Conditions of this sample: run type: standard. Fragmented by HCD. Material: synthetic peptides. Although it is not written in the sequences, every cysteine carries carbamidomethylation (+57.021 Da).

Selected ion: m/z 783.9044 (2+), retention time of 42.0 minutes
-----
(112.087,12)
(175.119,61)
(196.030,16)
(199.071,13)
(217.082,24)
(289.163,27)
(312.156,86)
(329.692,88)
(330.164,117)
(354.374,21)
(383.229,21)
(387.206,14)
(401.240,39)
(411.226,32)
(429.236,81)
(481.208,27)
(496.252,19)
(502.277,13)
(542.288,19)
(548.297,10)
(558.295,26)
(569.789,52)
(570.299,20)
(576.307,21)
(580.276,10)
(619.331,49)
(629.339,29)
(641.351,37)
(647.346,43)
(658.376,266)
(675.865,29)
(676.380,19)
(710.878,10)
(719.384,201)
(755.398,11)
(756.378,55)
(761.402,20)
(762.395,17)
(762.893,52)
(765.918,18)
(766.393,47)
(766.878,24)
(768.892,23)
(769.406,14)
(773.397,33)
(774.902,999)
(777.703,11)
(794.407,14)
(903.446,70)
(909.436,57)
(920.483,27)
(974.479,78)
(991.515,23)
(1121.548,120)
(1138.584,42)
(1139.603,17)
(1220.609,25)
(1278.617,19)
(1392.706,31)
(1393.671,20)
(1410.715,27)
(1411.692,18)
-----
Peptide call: ESLVFAFDVNRNR [99%]
Molecular formula: C69H107N21O21
Theoretical neutral mass: 1565.7950 Da
Error: -0.5 ppm
Share of listed intensity explained: 84%
Backbone bonds with an ion: 10 of 12
Order taken from the database: V9-R11
Fragment assignments:
immonium R-NH3: 112.087
y1: 175.119
b2-H2O: 199.071
b2: 217.082
y2: 289.163
b3-H2O: 312.156
b3: 330.164
y6^2: 387.206
a4: 401.240
b4-H2O: 411.226
b4: 429.236
internal-FAFD: 481.208
y8^2: 496.252
y4-NH3: 542.288
b5-H2O: 558.295
y9^2: 569.789
b5: 576.307
y10^2: 619.331
b6-H2O: 629.339
y5-NH3: 641.351
b6: 647.346
y5: 658.376
y11^2: 675.865
y12-NH3^2: 710.878
y12^2: 719.384
y6-H2O: 755.398
y6-NH3: 756.378
y6: 773.397
precursor-H2O^2: 774.902
b7: 794.407
y7-NH3: 903.446
b8: 909.436
y7: 920.483
y8-NH3: 974.479
y8: 991.515
y9-NH3: 1121.548
y9: 1138.584
y10-NH3: 1220.609
b12: 1392.706